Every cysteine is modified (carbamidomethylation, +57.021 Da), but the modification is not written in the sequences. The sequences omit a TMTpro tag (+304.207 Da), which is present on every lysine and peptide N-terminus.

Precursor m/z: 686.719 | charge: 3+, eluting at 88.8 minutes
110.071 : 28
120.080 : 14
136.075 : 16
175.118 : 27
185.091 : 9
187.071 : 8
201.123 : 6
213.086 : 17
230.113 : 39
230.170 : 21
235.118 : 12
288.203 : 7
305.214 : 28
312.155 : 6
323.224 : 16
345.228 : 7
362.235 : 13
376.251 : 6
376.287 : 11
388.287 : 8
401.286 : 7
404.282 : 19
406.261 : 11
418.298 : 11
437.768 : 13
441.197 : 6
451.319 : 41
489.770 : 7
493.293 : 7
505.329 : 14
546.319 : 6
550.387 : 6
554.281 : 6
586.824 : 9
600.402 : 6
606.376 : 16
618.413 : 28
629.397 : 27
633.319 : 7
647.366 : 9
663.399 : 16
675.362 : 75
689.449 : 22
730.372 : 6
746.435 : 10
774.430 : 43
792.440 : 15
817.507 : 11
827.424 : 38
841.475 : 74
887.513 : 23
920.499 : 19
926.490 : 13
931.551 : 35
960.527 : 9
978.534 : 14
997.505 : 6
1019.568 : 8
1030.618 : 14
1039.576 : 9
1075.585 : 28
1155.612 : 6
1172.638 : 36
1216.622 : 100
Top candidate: TSLGEQVIVPPSELER
Est. probability: 0.99
Modified residues: only the fixed ones
Monoisotopic mass: 2057.1329 Da
Bonds covered: 12 of 15
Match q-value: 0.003
Observed mass: 2057.135 Da
Order taken from the database: S12-E15
Ion assignments: y1 = 175.118, tag ion = 305.214, b1 = 406.261, b2 = 493.293, b3 = 606.376, y5 = 633.319, b4 = 663.399, y6 = 730.372, b5-H2O = 774.430, b5 = 792.440, y7 = 827.424, b6 = 920.499, y8 = 926.490, b7 = 1019.568, y9 = 1039.576

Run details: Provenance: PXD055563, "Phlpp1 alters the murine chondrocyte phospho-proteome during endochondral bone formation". The biological material was derived from Mus musculus. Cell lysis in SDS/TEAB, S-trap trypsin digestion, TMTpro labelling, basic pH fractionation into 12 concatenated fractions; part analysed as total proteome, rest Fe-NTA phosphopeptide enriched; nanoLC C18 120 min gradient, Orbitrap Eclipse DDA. Conditions of this sample: material: chondrocytes; extract: total protein (unenriched); fraction: 09. Protein digestion was performed with trypsin.